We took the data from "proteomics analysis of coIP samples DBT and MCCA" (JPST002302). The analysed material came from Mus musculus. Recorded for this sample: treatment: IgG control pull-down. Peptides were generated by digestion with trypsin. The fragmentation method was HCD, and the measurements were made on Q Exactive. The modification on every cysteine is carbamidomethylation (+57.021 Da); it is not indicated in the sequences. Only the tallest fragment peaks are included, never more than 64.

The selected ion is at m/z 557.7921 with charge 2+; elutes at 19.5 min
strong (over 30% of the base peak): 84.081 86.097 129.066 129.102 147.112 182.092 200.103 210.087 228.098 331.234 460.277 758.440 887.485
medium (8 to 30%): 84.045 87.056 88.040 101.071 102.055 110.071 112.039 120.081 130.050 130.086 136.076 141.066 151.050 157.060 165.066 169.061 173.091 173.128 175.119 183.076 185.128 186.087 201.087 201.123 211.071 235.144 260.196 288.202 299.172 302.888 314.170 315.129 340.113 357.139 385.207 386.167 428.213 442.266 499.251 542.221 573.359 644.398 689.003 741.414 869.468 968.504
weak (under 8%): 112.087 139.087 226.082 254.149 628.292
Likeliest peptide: (+42.01)-NAENAIEALK
Probability: 85%
Precursor mass error: +2.7 ppm | Share of listed intensity explained: 72% | Backbone bonds with an ion: 9 of 9 | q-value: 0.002 | Measured neutral mass: 1113.570 Da | Order taken from the database: none
Annotation: {"147.112": "y1 +K", "260.196": "y2 +L", "331.234": "y3 +A", "460.277": "y4 +E", "573.359": "y5 +I", "644.398": "y6 +A", "758.440": "y7 +N", "887.485": "y8 +E", "157.060": "b1 +(+42.01)-N", "228.098": "b2 +A", "357.139": "b3 +E", "542.221": "b5 +NA", "129.102": "y1-H2O", "130.086": "y1-NH3", "442.266": "y4-H2O", "741.414": "y7-NH3", "869.468": "y8-H2O", "210.087": "b2-H2O", "211.071": "b2-NH3", "340.113": "b3-NH3", "129.066": "a1", "200.103": "a2", "173.091": "internal AE-CO", "183.076": "internal AE-H2O", "185.128": "internal AI", "186.087": "internal NA", "201.087": "internal AE", "299.172": "internal NAI", "314.170": "internal AIE", "315.129": "internal AEN", "385.207": "internal AIEA", "386.167": "internal AENA", "428.213": "internal ENAI", "84.045": "imm E-H2O", "84.081": "imm K-NH3", "86.097": "imm L/I", "87.056": "imm N", "102.055": "imm E"}